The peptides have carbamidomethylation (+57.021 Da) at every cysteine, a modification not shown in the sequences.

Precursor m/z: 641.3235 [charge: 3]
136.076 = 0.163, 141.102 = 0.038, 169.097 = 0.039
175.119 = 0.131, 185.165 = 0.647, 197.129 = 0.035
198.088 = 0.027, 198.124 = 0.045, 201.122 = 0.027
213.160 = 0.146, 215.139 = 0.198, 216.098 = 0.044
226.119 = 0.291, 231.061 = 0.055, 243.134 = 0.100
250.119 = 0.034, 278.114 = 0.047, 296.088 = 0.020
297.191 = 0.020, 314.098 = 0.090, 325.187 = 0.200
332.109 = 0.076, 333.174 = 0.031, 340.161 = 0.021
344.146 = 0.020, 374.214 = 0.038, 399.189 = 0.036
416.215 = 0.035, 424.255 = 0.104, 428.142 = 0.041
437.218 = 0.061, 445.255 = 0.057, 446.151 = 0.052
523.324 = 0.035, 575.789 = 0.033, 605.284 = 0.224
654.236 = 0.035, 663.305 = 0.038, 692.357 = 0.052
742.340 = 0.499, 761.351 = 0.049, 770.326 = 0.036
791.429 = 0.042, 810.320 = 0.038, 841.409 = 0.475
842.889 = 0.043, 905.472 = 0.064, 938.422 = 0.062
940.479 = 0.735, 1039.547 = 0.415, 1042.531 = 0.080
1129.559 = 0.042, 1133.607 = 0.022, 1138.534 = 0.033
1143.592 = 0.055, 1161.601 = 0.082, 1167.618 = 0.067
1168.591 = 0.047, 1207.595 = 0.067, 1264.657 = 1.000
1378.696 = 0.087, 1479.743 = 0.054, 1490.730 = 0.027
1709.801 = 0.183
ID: VIDDTNPQVVVHCAAQR
ID confidence: 99%
Modifications: only the fixed ones
Formula: C80H132N26O27S
Calculated mass: 1920.9476 Da
Mass error: +0.6 ppm
Fragment assignments: y1 175.119; y3 374.214; y4 445.255; y5 605.284; y6 742.340; y7 841.409; y8 940.479; y9 1039.547; y10 1167.618; y11 1264.657; y12 1378.696; y13 1479.743; y15 1709.801; b2 213.160; y10-NH3++ 575.789; a2 185.165; int(TN-H2O) 198.088; int(PQ-CO) 198.124; int(TN) 216.098; int(PQ) 226.119; int(DD) 231.061; int(DDT-H2O) 314.098; int(PQV) 325.187; int(DDT) 332.109; int(NPQ) 340.161; int(IDD) 344.146; int(PQVV) 424.255; int(DDTN) 446.151; int(PQVVV) 523.324

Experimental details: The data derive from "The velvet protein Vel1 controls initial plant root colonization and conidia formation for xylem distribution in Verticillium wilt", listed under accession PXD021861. The sample derives from Verticillium dahliae JR2. Recorded for this sample: strain: JR2; material: mycelium; medium: potato dextrose medium; time: 72 h growth; extract: GFP-Trap affinity pull-down. Enzyme used for proteolysis: trypsin. Run on Q Exactive HF. Where isotope peaks gave a fragment's charge, it was converted to its singly charged m/z.